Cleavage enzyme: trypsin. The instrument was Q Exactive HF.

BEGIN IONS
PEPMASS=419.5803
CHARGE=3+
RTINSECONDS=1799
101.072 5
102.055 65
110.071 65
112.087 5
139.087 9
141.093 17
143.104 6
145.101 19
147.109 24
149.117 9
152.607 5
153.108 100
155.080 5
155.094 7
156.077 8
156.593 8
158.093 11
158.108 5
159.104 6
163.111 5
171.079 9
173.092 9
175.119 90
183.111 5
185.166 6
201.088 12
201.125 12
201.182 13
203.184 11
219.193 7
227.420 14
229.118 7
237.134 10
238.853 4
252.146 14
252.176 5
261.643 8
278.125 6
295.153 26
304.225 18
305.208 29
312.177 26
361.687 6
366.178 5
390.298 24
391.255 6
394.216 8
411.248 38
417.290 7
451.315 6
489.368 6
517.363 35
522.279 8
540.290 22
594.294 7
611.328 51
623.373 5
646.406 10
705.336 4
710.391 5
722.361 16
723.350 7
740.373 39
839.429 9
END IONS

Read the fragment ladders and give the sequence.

The neutral mass is 1255.719 Da for the 3+ precursor at m/z 419.5803.

We read the y series from the C-terminus, starting from water plus a proton (19.018):
y1 175.119: +156.101 = R
y2 312.177: +137.058 = H
y3 411.248: +99.071 = V
y4 540.290: +129.042 = E
y5 611.328: +71.038 = A
y6 740.373: +129.045 = E
y7 839.429: +99.056 = V
Remaining mass between the last y ion and MH+: 417.30 = L/I with the terminal +304.21

b ladder (N-terminus first), start = proton (1.007):
b2 517.363: +516.356 = a gap, perhaps L/I + V, after taking off the terminal +304.21
b3 646.406: +129.043 = E

Answer: the peptide is (itraq8)-LVEAEVHR, with calculated mass 1255.719 Da. The steps do not tell L from I, so the letters chosen there are not shown by the ladders.

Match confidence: 99%
Annotated peaks: y1 (175.119) | y2 (312.177) | y2++ (156.593) | y3 (411.248) | y4 (540.290) | y5 (611.328) | y6 (740.373) | y7 (839.429) | b2 (517.363) | b3 (646.406) | y1-NH3 (158.093) | y2-NH3 (295.153) | y3-NH3 (394.216) | y4-H2O (522.279) | y4-H2O++ (261.643) | y5-NH3 (594.294) | y6-H2O (722.361) | y6-NH3 (723.350) | y6-H2O++ (361.687) | a1 (390.298) | a2 (489.368) | EA-CO internal (173.092) | EA internal (201.088) | VE-CO internal (201.125) | VE internal (229.118) | VH internal (237.134) | EVH internal (366.178) | imm E (102.055) | imm H (110.071) | imm R-NH3 (112.087)